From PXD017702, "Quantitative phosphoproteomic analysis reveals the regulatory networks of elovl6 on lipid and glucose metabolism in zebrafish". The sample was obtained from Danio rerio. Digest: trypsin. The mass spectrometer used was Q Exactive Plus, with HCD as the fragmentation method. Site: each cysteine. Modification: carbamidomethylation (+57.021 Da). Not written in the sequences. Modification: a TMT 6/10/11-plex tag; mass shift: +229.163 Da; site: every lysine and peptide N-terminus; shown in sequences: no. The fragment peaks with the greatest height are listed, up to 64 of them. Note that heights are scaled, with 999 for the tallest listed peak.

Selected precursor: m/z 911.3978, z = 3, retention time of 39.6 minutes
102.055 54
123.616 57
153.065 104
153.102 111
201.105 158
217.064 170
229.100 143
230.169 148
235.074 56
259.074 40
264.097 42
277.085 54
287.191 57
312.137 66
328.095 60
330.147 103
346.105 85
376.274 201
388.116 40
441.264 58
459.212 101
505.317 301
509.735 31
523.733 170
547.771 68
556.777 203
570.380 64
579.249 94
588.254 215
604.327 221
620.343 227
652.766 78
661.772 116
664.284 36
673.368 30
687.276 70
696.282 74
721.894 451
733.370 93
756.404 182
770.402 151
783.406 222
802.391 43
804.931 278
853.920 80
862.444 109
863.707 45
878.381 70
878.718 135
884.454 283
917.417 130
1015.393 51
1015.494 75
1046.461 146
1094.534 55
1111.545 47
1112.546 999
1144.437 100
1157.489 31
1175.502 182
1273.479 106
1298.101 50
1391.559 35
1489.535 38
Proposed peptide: GPGYES[Phospho]DEEM[Oxidation]SLPMTYDEK (0.99)
Modified residues: phosphorylation on S6 and oxidation on M10; Calculated mass: 2731.1688 Da; Matched intensity: 60%; Bonds covered: 14 of 18; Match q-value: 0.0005; Protein: Bromodomain-containing protein 3a isoform X1 (brd3a, A0AC58I827); Position in protein: 562-580; Organism: Danio rerio; Observed mass: 2731.172 Da; Residues the ladder does not order: P2-G3, S6-D7, M10-L12
Peak annotations:
102.055 54 imm(E)
123.616 57 unknown
153.065 104 unknown
153.102 111 unknown
201.105 158 int(PM-CO)
217.064 170 int(M[Oxidation]S-H2O)
229.100 143 int(PM)
230.169 148 whole tag
235.074 56 int(M[Oxidation]S)
259.074 40 int(EM[Oxidation]-H2O)
264.097 42 unknown
277.085 54 int(EM[Oxidation])
287.191 57 b1
312.137 66 int(PMT-H2O)
328.095 60 unknown
330.147 103 int(PMT)
346.105 85 unknown
376.274 201 y1
388.116 40 unknown
441.264 58 b3
459.212 101 unknown
505.317 301 y2
509.735 31 unknown
523.733 170 unknown
547.771 68 y7-H2O++
556.777 203 y7++
570.380 64 unknown
579.249 94 unknown
588.254 215 unknown
604.327 221 b4
620.343 227 y3
652.766 78 unknown
661.772 116 unknown
664.284 36 unknown
673.368 30 unknown
687.276 70 unknown
696.282 74 unknown
721.894 451 unknown
733.370 93 b5
756.404 182 unknown
770.402 151 unknown
783.406 222 y4
802.391 43 b6-H3PO4
804.931 278 unknown
853.920 80 unknown
862.444 109 unknown
863.707 45 unknown
878.381 70 unknown
878.718 135 unknown
884.454 283 y5
917.417 130 b7-H3PO4
1015.393 51 b7
1015.494 75 y6
1046.461 146 b8-H3PO4
1094.534 55 y7-H2O
1111.545 47 unknown
1112.546 999 y7
1144.437 100 b8
1157.489 31 unknown
1175.502 182 b9-H3PO4
1273.479 106 b9
1298.101 50 unknown
1391.559 35 unknown
1489.535 38 b11-H2O